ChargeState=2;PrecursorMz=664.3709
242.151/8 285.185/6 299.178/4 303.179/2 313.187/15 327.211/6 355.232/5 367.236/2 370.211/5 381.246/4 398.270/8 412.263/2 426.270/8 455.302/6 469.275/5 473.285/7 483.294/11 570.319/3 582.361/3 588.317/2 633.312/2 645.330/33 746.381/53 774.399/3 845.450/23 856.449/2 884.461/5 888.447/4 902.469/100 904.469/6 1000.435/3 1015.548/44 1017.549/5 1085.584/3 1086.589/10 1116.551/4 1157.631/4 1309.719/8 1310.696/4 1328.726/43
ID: VAAAIGVTGDAVQR, almost certain
Chemical formula: C56H98N18O19 | Error: +1.3 ppm | Bond coverage: 10 of 13 | Protein's organism: Flavobacterium johnsoniae | Neutral mass: 1326.727 Da
Peak assignments:
242.151/8(b3) 285.185/6(unassigned) 299.178/4(unassigned) 303.179/2(y2) 313.187/15(b4) 327.211/6(unassigned) 355.232/5(unassigned) 367.236/2(unassigned) 370.211/5(unassigned) 381.246/4(unassigned) 398.270/8(unassigned) 412.263/2(unassigned) 426.270/8(b5) 455.302/6(a6) 469.275/5(unassigned) 473.285/7(y4) 483.294/11(b6) 570.319/3(y12-H2O++) 582.361/3(b7) 588.317/2(y5) 633.312/2(unassigned) 645.330/33(y6) 746.381/53(y7) 774.399/3(unassigned) 845.450/23(y8) 856.449/2(unassigned) 884.461/5(y9-H2O) 888.447/4(unassigned) 902.469/100(y9) 904.469/6(unassigned) 1000.435/3(unassigned) 1015.548/44(y10) 1017.549/5(unassigned) 1085.584/3(unassigned) 1086.589/10(y11) 1116.551/4(unassigned) 1157.631/4(y12) 1309.719/8(unassigned) 1310.696/4(unassigned) 1328.726/43(unassigned)

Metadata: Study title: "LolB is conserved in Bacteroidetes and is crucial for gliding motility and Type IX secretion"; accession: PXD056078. Derived from Flavobacterium johnsoniae. The proteins had been digested by trypsin. For these measurements the instrument was timsTOF Pro.